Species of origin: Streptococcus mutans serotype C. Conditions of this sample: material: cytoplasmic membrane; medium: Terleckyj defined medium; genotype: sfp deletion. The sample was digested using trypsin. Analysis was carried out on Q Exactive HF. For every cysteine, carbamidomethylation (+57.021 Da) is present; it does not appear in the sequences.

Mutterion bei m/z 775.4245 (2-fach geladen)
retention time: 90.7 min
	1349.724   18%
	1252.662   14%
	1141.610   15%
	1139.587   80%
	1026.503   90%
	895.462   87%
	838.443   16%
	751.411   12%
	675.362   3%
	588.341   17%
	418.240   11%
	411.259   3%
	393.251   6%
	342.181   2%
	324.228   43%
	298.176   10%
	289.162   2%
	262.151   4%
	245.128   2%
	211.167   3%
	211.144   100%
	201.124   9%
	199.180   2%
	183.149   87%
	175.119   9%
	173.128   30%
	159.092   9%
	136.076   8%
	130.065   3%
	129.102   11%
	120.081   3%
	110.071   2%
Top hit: SIPIIMGSYGIGVSR
Conf.: 99%
Modified residues: none
Calculated mass: 1548.8334 Da
Precursor error: +0.7 ppm
Protein match: Proline--tRNA ligase (proS, Q8DSJ9)
Position in protein: 470-484
Species: Streptococcus mutans
Marked peaks:
	1349.724   18% y13
	1252.662   14% y12
	1141.610   15% unknown
	1139.587   80% y11
	1026.503   90% y10
	895.462   87% y9
	838.443   16% y8
	751.411   12% y7
	675.362   3% y13^2+
	588.341   17% y6
	418.240   11% y4
	411.259   3% b4
	393.251   6% b4-H2O
	342.181   2% unknown
	324.228   43% IPI internal
	298.176   10% b3
	289.162   2% unknown
	262.151   4% y2
	245.128   2% y2-NH3
	211.167   3% unknown
	211.144   100% IP internal
	201.124   9% b2
	199.180   2% unknown
	183.149   87% IP-CO internal
	175.119   9% y1
	173.128   30% a2
	159.092   9% unknown
	136.076   8% Imm-Y
	130.065   3% unknown
	129.102   11% unknown
	120.081   3% unknown
	110.071   2% unknown